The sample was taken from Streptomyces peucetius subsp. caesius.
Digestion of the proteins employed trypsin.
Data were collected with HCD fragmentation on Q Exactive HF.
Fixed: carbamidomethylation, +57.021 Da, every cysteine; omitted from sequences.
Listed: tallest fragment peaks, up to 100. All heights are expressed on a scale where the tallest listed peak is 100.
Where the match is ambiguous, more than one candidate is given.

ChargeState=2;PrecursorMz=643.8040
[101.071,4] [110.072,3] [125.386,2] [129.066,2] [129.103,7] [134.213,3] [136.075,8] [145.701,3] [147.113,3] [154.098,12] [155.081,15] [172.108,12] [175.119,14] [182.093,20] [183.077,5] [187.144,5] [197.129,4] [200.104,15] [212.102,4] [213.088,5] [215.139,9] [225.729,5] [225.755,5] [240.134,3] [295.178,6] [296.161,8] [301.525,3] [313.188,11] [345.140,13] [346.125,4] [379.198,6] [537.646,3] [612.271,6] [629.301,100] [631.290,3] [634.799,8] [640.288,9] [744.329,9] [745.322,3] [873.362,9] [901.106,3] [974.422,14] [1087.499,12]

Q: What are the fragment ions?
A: y1 175.12, y5 629.30, y6 744.33, y7 873.36, y8 974.42, y9 1087.50, b2 200.10, b3 313.19, y5-NH3 612.27, b2-H2O 182.09, b2-NH3 183.08, b3-H2O 295.18, b3-NH3 296.16, b6-H2O 640.29, a1 101.07, a2 172.11, parent-H2O++ 634.80, int. LT-CO 187.14, int. LT-H2O 197.13, int. PN 212.10, int. DP 213.09, int. LT 215.14, int. TED 346.13

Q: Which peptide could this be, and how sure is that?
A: QALTEDPNNER
Estimated confidence: confident, 99%

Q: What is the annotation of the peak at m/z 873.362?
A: You are looking at y7 at m/z 873.362, which corresponds to the last 7 residues (EDPNNER), charge 1+.